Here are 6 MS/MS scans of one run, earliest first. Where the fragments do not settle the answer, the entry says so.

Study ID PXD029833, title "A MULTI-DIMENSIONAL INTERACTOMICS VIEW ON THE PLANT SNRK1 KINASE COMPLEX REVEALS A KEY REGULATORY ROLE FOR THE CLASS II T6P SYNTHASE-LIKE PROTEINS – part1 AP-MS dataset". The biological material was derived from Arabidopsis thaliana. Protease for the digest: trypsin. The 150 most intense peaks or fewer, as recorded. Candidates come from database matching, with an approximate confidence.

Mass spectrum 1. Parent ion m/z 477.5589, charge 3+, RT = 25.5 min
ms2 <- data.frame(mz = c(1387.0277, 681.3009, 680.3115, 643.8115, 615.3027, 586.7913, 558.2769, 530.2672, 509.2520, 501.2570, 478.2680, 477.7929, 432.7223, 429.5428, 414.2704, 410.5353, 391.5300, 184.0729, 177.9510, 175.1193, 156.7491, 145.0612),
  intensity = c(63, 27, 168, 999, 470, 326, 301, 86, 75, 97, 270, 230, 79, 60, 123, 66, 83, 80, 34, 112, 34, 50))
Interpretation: unknown

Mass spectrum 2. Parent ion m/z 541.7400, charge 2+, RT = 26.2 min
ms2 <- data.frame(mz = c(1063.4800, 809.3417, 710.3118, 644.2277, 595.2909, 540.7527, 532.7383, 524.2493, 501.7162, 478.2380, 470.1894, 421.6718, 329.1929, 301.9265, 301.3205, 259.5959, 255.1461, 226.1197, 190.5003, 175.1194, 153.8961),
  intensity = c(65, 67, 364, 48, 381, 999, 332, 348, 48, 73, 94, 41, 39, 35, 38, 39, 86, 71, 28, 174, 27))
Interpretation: EDKDAGYER
Estimated probability: 90%
Elemental formula: C44H67N13O19; Order not fixed by the main ion series: E1-K3, G6-E8
Annotated peaks: 175.1194 [y1+]; 524.2493 [y4+]; 595.2909 [y5+]; 710.3118 [y6+]; 470.1894 [b4-H2O+]; 532.7383 [p-H2O++]

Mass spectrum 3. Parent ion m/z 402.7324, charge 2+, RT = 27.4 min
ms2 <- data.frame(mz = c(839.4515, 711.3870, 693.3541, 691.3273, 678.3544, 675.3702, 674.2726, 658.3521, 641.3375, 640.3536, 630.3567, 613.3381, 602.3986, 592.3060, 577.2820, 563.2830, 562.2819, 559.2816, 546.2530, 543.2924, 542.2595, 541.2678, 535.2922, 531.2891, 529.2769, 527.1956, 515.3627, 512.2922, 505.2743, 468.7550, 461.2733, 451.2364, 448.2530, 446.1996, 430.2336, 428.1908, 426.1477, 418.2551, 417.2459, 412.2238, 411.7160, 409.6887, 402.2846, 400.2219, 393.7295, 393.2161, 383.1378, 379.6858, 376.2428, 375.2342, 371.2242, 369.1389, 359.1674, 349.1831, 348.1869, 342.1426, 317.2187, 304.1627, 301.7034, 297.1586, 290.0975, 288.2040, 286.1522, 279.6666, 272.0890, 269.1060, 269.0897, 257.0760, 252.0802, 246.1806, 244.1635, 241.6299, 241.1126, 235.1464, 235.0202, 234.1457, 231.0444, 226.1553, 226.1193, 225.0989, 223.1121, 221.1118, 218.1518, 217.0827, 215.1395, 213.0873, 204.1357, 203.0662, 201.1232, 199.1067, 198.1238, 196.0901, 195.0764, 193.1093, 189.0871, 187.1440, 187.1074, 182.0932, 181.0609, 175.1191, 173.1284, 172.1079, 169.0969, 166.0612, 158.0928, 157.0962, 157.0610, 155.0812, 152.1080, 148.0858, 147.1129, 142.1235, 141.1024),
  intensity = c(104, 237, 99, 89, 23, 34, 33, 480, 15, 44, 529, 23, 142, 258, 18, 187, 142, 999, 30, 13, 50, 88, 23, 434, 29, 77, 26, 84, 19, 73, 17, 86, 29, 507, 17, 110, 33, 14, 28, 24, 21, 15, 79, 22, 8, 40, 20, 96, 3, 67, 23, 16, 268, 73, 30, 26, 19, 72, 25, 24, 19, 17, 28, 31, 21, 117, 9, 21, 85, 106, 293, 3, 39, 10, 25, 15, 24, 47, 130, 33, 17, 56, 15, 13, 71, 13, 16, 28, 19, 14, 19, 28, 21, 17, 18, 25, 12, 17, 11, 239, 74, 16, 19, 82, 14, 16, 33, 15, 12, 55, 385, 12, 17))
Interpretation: no peptide assigned

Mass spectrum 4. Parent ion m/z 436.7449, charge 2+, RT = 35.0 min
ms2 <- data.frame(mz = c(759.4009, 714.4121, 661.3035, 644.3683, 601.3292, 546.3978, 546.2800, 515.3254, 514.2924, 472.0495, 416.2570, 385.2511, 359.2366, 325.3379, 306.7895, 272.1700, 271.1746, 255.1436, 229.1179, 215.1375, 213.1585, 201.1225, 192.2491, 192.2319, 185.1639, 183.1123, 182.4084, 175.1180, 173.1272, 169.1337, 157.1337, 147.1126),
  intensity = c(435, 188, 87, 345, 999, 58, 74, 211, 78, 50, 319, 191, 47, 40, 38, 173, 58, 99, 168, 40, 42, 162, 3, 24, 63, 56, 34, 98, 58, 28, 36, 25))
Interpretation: LDEVGAIR
Estimated probability: 90%
Elemental formula: C37H65N11O13; Order not fixed by the main ion series: A6-I7
Annotated peaks: 175.1180 [y1+]; 359.2366 [y3+]; 416.2570 [y4+]; 515.3254 [y5+]; 644.3683 [y6+]; 759.4009 [y7+]; 229.1179 [b2+]; 271.1746 [y2-NH3+]; 201.1225 [a2+]

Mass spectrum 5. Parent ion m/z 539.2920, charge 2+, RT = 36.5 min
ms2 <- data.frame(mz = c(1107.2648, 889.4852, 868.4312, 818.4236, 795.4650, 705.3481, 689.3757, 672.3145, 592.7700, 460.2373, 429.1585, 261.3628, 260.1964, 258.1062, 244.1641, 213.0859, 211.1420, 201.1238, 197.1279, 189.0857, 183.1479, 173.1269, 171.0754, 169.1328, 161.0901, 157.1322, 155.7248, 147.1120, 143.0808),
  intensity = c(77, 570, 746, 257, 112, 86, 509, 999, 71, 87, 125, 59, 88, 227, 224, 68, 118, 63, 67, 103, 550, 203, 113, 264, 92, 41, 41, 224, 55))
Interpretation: none found

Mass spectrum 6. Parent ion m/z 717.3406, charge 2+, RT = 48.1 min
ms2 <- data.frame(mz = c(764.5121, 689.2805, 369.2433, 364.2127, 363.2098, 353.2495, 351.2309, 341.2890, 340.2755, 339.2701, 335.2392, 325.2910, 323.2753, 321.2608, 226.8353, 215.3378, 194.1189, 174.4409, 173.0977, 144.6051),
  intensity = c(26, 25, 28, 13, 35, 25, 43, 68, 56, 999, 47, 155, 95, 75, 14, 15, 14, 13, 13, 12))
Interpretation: not identified